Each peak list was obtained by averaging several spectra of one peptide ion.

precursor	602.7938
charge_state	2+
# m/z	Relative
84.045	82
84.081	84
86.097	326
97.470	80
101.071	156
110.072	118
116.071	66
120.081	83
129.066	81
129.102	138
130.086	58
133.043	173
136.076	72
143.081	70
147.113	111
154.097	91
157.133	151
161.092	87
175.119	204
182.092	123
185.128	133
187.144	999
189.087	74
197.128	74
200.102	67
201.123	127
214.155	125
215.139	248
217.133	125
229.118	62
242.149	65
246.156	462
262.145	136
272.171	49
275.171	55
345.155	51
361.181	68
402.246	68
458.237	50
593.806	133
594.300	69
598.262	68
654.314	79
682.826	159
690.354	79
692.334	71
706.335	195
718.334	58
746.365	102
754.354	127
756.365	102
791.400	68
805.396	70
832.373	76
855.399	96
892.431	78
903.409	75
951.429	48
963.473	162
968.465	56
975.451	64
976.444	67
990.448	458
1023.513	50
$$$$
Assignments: 175.119 (y1), 246.156 (y2), 361.181 (y3), 718.334 (y6), 832.373 (y7), 903.409 (y8), 990.448 (y9), 215.139 (b2), 197.128 (b2-18), 187.144 (a2), 201.123 (IS internal), 229.118 (DL internal), 84.045 (immonium E-18), 86.097 (immonium L/I)
Peptide candidates: {"TISANDLEN(+0.98)AR": "near certain"}
Modifications: deamidation on N9
Calculated mass: 1203.5731 Da
Bonds covered: 7 of 10
Source protein: UPF0194 membrane protein YbhG (ybhG, P75777)
Protein positions: 142-152
Residues the ladder does not order: T1-I2, D6-E8

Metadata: The sample under study is from Escherichia coli. Fragmentation by HCD.